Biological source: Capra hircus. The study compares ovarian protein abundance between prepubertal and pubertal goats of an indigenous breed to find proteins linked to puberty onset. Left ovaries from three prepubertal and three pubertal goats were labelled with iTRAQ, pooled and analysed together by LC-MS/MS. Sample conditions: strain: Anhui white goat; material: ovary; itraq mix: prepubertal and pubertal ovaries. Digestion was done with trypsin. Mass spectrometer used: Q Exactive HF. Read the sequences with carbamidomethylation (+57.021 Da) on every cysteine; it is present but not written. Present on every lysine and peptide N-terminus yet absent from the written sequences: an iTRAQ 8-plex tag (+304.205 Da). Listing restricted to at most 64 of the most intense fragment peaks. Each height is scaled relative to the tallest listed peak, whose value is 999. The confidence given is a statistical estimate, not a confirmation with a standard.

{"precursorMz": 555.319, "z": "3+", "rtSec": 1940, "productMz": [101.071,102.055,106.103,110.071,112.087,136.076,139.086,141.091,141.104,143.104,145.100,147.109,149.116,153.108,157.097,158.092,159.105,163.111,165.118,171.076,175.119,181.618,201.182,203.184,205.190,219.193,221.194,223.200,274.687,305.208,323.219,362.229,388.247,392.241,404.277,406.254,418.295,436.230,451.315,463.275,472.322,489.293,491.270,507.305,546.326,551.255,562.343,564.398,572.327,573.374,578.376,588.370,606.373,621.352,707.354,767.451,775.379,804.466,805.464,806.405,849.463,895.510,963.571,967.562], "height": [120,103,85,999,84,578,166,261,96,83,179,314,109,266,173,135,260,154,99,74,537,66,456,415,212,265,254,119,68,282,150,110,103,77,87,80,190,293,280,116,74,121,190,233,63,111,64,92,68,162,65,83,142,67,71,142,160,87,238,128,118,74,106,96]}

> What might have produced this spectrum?
TTVYQGHTALLR
Confidence: very strong

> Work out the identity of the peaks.
175.12 → y1
472.32 → y4
573.37 → y5
767.45 → y7
895.51 → y8
406.25 → b1
507.31 → b2
606.37 → b3
158.09 → y1-17
489.29 → b2-18
588.37 → b3-18
578.38 → a3
101.07 → immonium Q
110.07 → immonium H
112.09 → immonium R-17
136.08 → immonium Y

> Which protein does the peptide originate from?
Inactive tyrosine-protein kinase 7 (PTK7, A0A452FAW0), residues 601 to 612.